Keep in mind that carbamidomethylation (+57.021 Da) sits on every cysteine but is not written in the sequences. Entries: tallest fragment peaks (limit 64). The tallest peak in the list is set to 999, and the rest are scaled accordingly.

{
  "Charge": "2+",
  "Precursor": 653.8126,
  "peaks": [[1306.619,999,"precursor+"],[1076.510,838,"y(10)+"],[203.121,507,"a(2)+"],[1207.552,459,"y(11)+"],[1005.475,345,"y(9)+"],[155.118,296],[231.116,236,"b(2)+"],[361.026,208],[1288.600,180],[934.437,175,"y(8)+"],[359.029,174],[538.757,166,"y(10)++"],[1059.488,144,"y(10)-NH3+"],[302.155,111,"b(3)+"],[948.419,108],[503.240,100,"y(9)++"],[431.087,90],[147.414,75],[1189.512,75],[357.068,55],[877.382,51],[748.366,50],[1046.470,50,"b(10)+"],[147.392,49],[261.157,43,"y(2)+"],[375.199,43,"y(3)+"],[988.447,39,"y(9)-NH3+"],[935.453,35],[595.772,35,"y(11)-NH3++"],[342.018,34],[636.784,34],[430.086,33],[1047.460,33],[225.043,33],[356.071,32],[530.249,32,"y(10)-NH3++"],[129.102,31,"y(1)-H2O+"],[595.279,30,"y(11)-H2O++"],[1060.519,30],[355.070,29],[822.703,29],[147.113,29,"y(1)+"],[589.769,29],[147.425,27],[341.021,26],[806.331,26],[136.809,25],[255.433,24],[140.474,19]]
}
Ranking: {"VMAAGEHTINNK and a sodium ion in place of a proton (+21.982 Da), position not fixed by the fragments": "very likely"}
Precursor neutral mass: 1305.611 Da

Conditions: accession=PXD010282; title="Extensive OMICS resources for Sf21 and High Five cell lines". Species in the dataset: Spodoptera frugiperda and Trichoplusia ni. Sample details: strain: High Five; material: cells; extract: tryptic peptides, high pH reversed-phase prefractionated; method: MaxQuant Andromeda peak list, HCD FTMS. Enzyme: trypsin. Fragments with a clear isotope pattern were recalculated as singly charged ions.